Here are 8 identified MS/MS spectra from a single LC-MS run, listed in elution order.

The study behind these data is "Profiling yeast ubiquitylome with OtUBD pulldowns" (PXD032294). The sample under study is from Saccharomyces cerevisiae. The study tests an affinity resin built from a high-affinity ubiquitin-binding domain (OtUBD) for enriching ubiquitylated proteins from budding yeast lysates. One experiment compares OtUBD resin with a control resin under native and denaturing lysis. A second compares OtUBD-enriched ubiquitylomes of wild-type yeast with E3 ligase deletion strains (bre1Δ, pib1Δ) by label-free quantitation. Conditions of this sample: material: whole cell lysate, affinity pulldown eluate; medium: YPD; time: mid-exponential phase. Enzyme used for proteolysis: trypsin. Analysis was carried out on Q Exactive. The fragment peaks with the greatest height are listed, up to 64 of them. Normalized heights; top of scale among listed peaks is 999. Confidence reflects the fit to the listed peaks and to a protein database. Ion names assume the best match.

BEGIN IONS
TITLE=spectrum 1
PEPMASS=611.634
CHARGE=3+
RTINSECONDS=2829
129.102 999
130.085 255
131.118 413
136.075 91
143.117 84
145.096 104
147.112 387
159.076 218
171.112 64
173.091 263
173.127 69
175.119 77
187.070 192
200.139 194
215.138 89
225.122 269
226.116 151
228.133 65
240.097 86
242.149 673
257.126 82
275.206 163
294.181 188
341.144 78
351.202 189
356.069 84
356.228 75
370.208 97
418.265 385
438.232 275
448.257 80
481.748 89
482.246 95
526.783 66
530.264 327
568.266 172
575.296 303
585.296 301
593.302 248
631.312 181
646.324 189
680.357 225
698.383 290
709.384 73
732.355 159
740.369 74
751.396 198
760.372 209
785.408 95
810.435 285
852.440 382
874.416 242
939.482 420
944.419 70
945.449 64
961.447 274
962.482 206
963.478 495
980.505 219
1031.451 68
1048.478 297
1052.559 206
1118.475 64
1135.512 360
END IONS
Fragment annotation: 147.112 (y1); 294.181 (y2); 351.202 (y3); 438.232 (y4); 575.296 (y5); 646.324 (y6); 760.372 (y7); 874.416 (y8); 961.447 (y9); 1048.478 (y10); 1135.512 (y11); 568.266 (y11(2+)); 356.228 (b3); 585.296 (b6); 698.383 (b7); 785.408 (b8); 129.102 (y1-H2O); 130.085 (y1-NH3); 944.419 (y9-NH3); 1031.451 (y10-NH3); 1118.475 (y11-NH3); 226.116 (b2-NH3)
Interpretation: KNIGDGLSSSNNAHSGFK - confident, 99%
Modified residues: none | Chemical formula: C76H121N25O28 | Intensity explained: 41% | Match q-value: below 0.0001 | Organism: Saccharomyces cerevisiae | Residues the ladder does not order: K1-I3, G4-G6

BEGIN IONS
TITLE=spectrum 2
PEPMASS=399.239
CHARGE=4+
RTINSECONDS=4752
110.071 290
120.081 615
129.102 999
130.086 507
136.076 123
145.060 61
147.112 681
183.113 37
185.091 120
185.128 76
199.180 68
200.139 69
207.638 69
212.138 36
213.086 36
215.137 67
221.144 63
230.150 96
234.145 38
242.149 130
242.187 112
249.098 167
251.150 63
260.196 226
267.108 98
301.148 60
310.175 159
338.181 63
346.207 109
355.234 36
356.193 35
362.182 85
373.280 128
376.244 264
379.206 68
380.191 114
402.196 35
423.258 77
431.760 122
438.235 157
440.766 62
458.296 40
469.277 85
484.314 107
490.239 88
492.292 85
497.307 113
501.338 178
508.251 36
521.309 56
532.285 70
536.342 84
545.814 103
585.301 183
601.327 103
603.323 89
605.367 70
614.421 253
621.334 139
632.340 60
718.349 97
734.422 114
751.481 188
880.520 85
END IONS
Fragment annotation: 147.112 (y1); 260.196 (y2); 373.280 (y3); 501.338 (y4); 614.421 (y5); 751.481 (y6); 376.244 (y6(2+)); 880.520 (y7); 440.766 (y7(2+)); 497.307 (y8(2+)); 242.187 (b2); 601.327 (b6); 129.102 (y1-H2O); 130.086 (y1-NH3); 484.314 (y4-NH3); 431.760 (y7-H2O(2+)); 545.814 (y9-NH3(2+)); 469.277 (b5-H2O); 145.060 (internal GS); 242.149 (internal IQ); 249.098 (internal EH-H2O); 251.150 (internal HI); 267.108 (internal EH); 355.234 (internal IQI); 362.182 (internal LEH-H2O); 379.206 (internal HIQ); 380.191 (internal LEH); 492.292 (internal HIQI); 508.251 (internal EHIQ); 110.071 (imm. H)
Interpretation: LKGSTNLEHIQIIK - confident, 99%
Modified residues: none | Chemical formula: C71H124N20O21 | Intensity explained: 63% | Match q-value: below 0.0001 | Organism: Saccharomyces cerevisiae | Residues the ladder does not order: L1-K2, G3-N6

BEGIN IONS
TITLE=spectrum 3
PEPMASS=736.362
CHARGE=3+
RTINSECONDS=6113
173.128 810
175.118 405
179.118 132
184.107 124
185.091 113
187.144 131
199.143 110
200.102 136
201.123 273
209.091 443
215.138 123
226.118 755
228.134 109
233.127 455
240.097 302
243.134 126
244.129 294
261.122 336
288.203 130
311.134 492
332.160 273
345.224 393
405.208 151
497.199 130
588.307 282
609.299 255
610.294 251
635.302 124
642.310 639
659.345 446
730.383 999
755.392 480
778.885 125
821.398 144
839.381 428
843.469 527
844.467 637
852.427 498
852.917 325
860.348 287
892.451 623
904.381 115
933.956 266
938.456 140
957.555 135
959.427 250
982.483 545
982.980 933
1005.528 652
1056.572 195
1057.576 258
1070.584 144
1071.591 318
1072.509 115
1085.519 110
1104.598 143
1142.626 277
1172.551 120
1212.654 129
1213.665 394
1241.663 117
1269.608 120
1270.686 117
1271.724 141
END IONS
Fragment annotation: 175.118 (y1); 642.310 (y5); 755.392 (y6); 892.451 (y7); 1005.528 (y8); 1104.598 (y9); 1241.663 (y10); 778.885 (y13(2+)); 852.427 (y14(2+)); 933.956 (y15(2+)); 982.483 (y16(2+)); 244.129 (b2); 226.118 (b2-H2O); 497.199 (internal YFDA); 982.980 (y16(2+) 13C)
Interpretation: DKPYFDAEHVIHISHGWR - confident, 99%
Modified residues: none | Chemical formula: C102H143N29O27 | Intensity explained: 34% | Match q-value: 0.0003 | Organism: Saccharomyces cerevisiae | Residues the ladder does not order: D1-K2, D6-E8, S14-W17

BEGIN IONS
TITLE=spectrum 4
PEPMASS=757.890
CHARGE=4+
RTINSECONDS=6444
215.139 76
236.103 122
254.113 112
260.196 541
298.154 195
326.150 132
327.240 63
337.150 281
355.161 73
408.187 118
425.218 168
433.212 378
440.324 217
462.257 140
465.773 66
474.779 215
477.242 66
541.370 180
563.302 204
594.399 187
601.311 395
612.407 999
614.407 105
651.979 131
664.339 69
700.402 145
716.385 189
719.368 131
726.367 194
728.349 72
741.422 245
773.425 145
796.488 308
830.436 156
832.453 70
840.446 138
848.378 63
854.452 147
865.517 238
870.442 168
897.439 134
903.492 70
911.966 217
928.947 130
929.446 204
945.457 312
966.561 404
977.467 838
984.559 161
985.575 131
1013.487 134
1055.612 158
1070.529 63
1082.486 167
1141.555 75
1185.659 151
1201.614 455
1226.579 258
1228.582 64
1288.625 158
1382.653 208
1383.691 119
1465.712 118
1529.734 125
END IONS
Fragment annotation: 260.196 (y2); 462.257 (y4); 563.302 (y5); 726.367 (y6); 854.452 (y7); 327.240 (b3); 440.324 (b4); 541.370 (b5); 612.407 (b6); 796.488 (b8); 984.559 (b10); 1055.612 (b11); 594.399 (b6-H2O); 865.517 (b9-H2O); 966.561 (b10-H2O)
Interpretation: KVVITAPSSTAPMFVMGVNEDKYTSDLK - fairly confident, 90%
Modified residues: none | Chemical formula: C134H218N32O43S2 | Intensity explained: 33% | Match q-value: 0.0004 | Organism: Saccharomyces cerevisiae | Residues the ladder does not order: K1-V3, P7-S8, S9-T10, P12-D21, S25-D26, L27-K28

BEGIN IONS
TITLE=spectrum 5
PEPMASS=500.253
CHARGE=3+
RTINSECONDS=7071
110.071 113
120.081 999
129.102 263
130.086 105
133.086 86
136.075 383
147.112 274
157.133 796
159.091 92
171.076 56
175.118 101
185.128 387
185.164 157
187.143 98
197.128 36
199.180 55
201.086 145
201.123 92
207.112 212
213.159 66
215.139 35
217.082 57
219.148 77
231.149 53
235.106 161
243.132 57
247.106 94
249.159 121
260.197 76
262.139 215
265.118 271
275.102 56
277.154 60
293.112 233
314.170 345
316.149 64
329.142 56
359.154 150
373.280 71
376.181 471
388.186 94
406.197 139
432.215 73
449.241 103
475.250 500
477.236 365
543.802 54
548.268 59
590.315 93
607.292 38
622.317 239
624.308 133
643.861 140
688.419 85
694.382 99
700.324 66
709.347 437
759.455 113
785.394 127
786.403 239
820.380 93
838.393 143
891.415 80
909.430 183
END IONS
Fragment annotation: 147.112 (y1); 262.139 (y2); 376.181 (y3); 475.250 (y4); 622.317 (y5); 709.347 (y6); 838.393 (y7); 909.430 (y8); 185.128 (b2); 314.170 (b3); 477.236 (b4); 590.315 (b5); 129.102 (y1-H2O); 130.086 (y1-NH3); 359.154 (y3-NH3); 820.380 (y7-H2O); 891.415 (y8-H2O); 157.133 (a2); 449.241 (a4); 201.086 (internal AE); 207.112 (internal SF-CO); 215.139 (internal IE-CO); 217.082 (internal ES); 235.106 (internal SF); 243.132 (internal IE); 249.159 (internal YI-CO); 265.118 (internal EY-CO); 275.102 (internal EY-H2O); 277.154 (internal YI); 293.112 (internal EY); 388.186 (internal IEY-H2O); 406.197 (internal IEY); 120.081 (imm. F); 136.075 (imm. Y)
Interpretation: AIEYIAESFVNDK - confident, 99%
Modified residues: none | Chemical formula: C68H103N15O23 | Intensity explained: 76% | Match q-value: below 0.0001 | Organism: Saccharomyces cerevisiae | Residues the ladder does not order: A1-I2

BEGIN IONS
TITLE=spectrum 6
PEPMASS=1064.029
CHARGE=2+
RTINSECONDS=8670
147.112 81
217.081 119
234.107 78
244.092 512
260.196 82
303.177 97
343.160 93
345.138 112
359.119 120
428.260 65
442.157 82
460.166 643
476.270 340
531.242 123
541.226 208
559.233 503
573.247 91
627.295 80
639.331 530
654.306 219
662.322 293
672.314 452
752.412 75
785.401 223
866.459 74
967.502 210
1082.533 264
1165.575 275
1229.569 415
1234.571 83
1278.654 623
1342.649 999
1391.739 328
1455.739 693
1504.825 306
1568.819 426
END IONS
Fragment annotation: 147.112 (y1); 260.196 (y2); 476.270 (y4); 639.331 (y5); 752.412 (y6); 866.459 (y7); 967.502 (y8); 1082.533 (y9); 1229.569 (y10); 1342.649 (y11); 1455.739 (y12); 1568.819 (y13); 217.081 (b2); 345.138 (b3); 460.166 (b4); 559.233 (b5); 672.314 (b6); 785.401 (b7); 1165.575 (y10-CH4SO); 1278.654 (y11-CH4SO); 1391.739 (y12-CH4SO); 1504.825 (y13-CH4SO); 442.157 (b4-H2O); 541.226 (b5-H2O); 654.306 (b6-H2O); 531.242 (a5); 244.092 (internal DQ); 343.160 (internal QDV); 359.119 (internal DQD)
Interpretation: TDQDVLIIM[Oxidation]DTNIYSELK - confident, 99%
Modified residues: oxidation on M9 | Chemical formula: C92H151N21O34S | Intensity explained: 92% | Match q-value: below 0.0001 | Organism: Saccharomyces cerevisiae | Residues the ladder does not order: T1-D2, S15-E16

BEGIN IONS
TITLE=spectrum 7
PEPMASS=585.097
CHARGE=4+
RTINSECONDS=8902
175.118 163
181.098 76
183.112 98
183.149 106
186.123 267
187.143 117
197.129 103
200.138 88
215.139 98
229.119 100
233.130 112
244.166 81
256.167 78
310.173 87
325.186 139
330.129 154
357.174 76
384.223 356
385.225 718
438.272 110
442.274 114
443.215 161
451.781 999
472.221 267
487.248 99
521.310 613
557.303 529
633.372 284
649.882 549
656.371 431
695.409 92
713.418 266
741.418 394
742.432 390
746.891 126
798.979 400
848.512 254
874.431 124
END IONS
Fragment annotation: 175.118 (y1); 633.372 (y5); 451.781 (y7(2+)); 649.882 (y11(2+)); 742.432 (y13(2+)); 798.979 (y14(2+)); 848.512 (y15(2+)); 713.418 (y19(3+)); 200.138 (b2); 741.418 (b7); 183.112 (b2-NH3); 186.123 (internal GK); 229.119 (internal DL); 330.129 (internal VDD); 443.215 (internal VDDL)
Interpretation: AKVDDLVLGKPLADLRPLFTR - fairly confident, 90%
Modified residues: none | Chemical formula: C107H181N29O29 | Intensity explained: 50% | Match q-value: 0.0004 | Organism: Saccharomyces cerevisiae | Residues the ladder does not order: A1-K2, V3-L6, G9-K10, P11-D14, L15-R16, P17-T20
Likely interfering peptide: VTMGVITGDILVDGIPR/3 at m/z 585.99, with 442.274 (y4); 557.303 (y5); 656.371 (y6); 874.431 (b9)

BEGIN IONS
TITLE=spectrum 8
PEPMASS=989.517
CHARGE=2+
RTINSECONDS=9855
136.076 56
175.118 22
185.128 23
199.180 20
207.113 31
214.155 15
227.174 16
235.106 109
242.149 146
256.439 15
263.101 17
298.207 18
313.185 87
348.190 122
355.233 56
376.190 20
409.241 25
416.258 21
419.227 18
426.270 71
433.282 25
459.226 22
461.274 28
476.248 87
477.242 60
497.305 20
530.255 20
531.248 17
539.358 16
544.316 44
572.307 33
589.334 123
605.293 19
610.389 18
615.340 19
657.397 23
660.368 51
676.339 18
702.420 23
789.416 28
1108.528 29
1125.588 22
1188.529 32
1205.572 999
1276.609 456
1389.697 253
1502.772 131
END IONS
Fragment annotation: 175.118 (y1); 376.190 (y3); 477.242 (y4); 605.293 (y5); 676.339 (y6); 789.416 (y7); 1108.528 (y10); 1205.572 (y11); 1276.609 (y12); 1389.697 (y13); 1502.772 (y14); 235.106 (b2); 348.190 (b3); 476.248 (b4); 589.334 (b5); 702.420 (b6); 1188.529 (y11-NH3); 459.226 (b4-NH3); 572.307 (b5-NH3); 207.113 (a2); 185.128 (internal AL); 199.180 (internal LL-CO); 214.155 (internal LQ-CO); 227.174 (internal LL); 242.149 (internal LQ); 313.185 (internal ALQ); 355.233 (internal LQL); 426.270 (internal ALQL); 136.076 (imm. Y)
Interpretation: YALQLLAPC[Methylthio]GILAQTSNR - confident, 99%
Modified residues: methylthio (MMTS) blocking on C9 | Chemical formula: C86H144N24O25S2 | Intensity explained: 88% | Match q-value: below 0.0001 | Organism: Saccharomyces cerevisiae | Residues the ladder does not order: Y1-A2, C9-I11, S16-N17